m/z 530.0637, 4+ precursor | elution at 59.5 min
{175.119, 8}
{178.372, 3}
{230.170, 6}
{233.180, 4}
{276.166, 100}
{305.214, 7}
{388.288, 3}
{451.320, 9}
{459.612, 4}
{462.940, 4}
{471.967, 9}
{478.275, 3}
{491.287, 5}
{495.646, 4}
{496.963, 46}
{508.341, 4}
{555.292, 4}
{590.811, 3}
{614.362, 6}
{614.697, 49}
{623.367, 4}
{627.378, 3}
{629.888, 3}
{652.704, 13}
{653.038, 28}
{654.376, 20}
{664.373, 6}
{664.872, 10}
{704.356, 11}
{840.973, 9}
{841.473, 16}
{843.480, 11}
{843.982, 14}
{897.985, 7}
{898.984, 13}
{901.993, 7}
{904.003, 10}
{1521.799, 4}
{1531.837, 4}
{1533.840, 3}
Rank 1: [TMTpro]-K[TMTpro]K[TMTpro]EDALEDTR
Chance of being right: 90%
Elemental formula: C73[13C]21H160N18[15N]6O29 | Calculated monoisotopic mass: 2116.2310 Da | Error: -2.5 ppm | Matched intensity: 39% | Measured neutral mass: 2116.226 Da
Fragment assignments: y1 = 175.119, y2 = 276.166, y6 = 704.356, b4+++ = 471.967, b5+++ = 495.646, b8+++ = 614.697, tag ion = 305.214

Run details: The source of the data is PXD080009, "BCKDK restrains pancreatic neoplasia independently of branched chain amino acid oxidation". The sample was prepared from Mus musculus. The sample: material: pancreas tissue; extract: phosphopeptide enrichment (Fe-NTA). Proteolysis: trypsin. Acquisition: HCD on Orbitrap Fusion Lumos.